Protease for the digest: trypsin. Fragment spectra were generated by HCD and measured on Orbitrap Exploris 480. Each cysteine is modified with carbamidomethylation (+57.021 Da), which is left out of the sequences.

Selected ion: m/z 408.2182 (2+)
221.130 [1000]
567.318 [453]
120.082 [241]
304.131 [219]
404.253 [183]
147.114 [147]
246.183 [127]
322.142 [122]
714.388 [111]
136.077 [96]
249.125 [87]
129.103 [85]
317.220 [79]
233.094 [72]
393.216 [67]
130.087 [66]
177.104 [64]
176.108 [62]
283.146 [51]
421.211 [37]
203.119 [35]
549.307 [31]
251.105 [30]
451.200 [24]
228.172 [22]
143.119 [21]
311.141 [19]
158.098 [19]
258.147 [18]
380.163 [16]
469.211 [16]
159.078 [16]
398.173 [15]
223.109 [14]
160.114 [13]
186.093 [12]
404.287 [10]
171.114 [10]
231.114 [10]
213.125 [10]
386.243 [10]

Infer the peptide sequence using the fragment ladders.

The precursor ion (m/z 408.2182, charge 2+) has a neutral mass of 814.422 Da.

y ladder, read from the C-terminal end, beginning with water plus a proton (19.018):
y1 147.114: +128.096 = K
y2 246.183: +99.069 = V
y3 317.220: +71.037 = A
y4 404.253: +87.033 = S
y5 567.318: +163.065 = Y
y6 714.388: +147.070 = F
Whole peptide (MH+) minus the last y ion: 101.04 = T

The peptide in the match is TFYSAVK, at 814.423 Da by calculation.

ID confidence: 99%
Fragment ions:
147.114	y1
246.183	y2
317.220	y3
404.253	y4
567.318	y5
714.388	y6
249.125	b2
129.103	y1-H2O
130.087	y1-NH3
228.172	y2-H2O
386.243	y4-H2O
549.307	y5-H2O
231.114	b2-H2O
221.130	a2
143.119	internal AV-CO
159.078	internal SA
171.114	internal AV
223.109	internal YS-CO
233.094	internal YS-H2O
251.105	internal YS
258.147	internal SAV
283.146	internal FY-CO
304.131	internal YSA-H2O
311.141	internal FY
322.142	internal YSA
380.163	internal FYS-H2O
398.173	internal FYS
421.211	internal YSAV
469.211	internal FYSA
120.082	imm(F)
136.077	imm(Y)